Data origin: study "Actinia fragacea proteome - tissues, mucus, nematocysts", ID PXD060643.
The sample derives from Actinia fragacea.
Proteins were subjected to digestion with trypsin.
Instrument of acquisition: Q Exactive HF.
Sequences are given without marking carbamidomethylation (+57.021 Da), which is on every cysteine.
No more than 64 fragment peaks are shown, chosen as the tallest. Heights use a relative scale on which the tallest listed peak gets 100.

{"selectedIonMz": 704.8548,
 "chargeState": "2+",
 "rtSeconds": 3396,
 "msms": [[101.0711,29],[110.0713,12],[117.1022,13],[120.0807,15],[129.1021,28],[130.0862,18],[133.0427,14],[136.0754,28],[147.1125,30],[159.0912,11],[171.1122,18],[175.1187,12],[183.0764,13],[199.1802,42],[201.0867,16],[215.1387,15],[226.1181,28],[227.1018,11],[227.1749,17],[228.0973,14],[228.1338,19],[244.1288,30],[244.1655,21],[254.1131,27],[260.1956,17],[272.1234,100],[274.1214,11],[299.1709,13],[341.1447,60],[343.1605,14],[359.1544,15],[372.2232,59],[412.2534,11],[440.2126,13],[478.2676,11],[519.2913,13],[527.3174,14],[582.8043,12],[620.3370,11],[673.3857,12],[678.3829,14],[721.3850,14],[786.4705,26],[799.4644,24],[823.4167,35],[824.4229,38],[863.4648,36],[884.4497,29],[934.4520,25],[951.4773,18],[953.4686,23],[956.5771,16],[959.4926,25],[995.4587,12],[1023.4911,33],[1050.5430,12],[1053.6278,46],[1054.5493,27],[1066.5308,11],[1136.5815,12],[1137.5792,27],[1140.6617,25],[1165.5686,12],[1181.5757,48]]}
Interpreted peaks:
| m/z | ion |
|---|---|
| 101.0711 | Imm-Q |
| 129.1021 | y1-H2O |
| 130.0862 | y1-NH3 |
| 136.0754 | Imm-Y |
| 147.1125 | y1 |
| 183.0764 | b2-H2O |
| 201.0867 | b2 |
| 244.1288 | a3 |
| 254.1131 | b3-H2O |
| 260.1956 | y2 |
| 272.1234 | b3 |
| 341.1447 | b4-H2O |
| 359.1544 | b4 |
| 440.2126 | b5-H2O |
| 823.4167 | y7 |
| 934.4520 | y8-NH3 |
| 951.4773 | y8 |
| 1050.5430 | y9 |
| 1137.5792 | y10 |
Matches:
1. [+42.0106]-ASASVQGYDEVLK [99%]
Chemical formula: C61H97N15O23; Calculated mass: 1407.6882 Da; Intensity explained: 37%; Bond coverage: 7 of 12; Protein: Adenylyl cyclase-associated protein 1-like isoform X1 (LOC116295482, A0A6P8HUW0); Protein positions: 2-14; Measured neutral mass: 1407.695 Da